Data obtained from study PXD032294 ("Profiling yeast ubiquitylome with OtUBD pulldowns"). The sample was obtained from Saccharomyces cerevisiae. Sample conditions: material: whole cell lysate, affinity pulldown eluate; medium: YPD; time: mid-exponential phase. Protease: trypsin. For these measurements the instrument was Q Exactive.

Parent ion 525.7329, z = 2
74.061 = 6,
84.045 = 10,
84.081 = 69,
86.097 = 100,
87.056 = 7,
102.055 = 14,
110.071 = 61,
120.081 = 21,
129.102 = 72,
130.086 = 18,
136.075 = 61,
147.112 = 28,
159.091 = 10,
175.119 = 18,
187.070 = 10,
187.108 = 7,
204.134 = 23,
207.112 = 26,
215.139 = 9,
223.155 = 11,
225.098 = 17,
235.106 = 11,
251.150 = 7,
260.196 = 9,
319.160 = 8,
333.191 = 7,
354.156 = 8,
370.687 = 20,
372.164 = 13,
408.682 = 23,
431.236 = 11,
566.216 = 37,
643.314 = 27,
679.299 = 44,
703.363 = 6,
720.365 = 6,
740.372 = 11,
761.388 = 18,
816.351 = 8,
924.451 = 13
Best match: FSHINQC(+45.99)R, 0.98
Modified residues: methylthio (MMTS) blocking on C7 | Molecular formula: C43H67N15O12S2 | Calculated mass: 1049.4535 Da | Backbone bonds with an ion: 4 of 7 | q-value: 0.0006 | Stretches of unproven order: F1-S2, N5-C7
Labelled peaks:
  84.045 imm(Q-NH3)
  86.097 imm(L/I)
  87.056 imm(N)
  110.071 imm(H)
  120.081 imm(F)
  175.119 y1
  207.112 a2
  223.155 HI-CO internal
  225.098 SH internal
  235.106 b2
  251.150 HI internal
  354.156 b3-H2O
  372.164 b3
  408.682 y6 2+
  566.216 y4
  679.299 y5
  816.351 y6